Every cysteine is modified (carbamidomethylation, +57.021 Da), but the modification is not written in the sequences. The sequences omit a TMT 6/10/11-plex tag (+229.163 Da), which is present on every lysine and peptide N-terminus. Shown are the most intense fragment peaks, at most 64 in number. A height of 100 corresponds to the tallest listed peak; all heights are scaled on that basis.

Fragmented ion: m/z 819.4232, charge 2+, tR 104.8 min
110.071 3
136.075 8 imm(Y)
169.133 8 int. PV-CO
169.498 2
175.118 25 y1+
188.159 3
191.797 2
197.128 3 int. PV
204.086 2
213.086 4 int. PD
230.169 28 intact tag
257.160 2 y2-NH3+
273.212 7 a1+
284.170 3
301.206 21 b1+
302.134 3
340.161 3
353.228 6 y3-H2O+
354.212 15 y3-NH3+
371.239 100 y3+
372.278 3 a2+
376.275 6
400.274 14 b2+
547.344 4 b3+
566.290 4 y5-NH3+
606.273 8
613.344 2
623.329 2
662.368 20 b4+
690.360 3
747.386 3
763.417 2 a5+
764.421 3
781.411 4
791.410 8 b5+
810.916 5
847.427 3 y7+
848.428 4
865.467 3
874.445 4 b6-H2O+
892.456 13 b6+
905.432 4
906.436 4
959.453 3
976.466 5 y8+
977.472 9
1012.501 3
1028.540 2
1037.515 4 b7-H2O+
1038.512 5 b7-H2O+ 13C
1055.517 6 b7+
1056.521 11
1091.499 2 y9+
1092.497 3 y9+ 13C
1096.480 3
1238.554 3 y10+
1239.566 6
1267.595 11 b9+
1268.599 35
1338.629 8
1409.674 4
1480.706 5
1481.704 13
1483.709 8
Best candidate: AVFDETYPDPVR
P(correct): 0.99
Elemental formula: C72[13C]4H113N16[15N]O23 | Intensity explained: 65% | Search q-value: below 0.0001 | Source protein: Alanine--tRNA ligase (AARS1, A0ABI7WAV0) | Residues: 693-704 | Taxon: Felis catus | Measured neutral mass: 1636.832 Da

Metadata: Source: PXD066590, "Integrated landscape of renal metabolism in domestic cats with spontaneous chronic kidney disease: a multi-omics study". This sample is of Felis catus origin. Conditions of this sample: material: kidney cortex. Proteolysis: trypsin. Analysis was carried out on Orbitrap Fusion Lumos.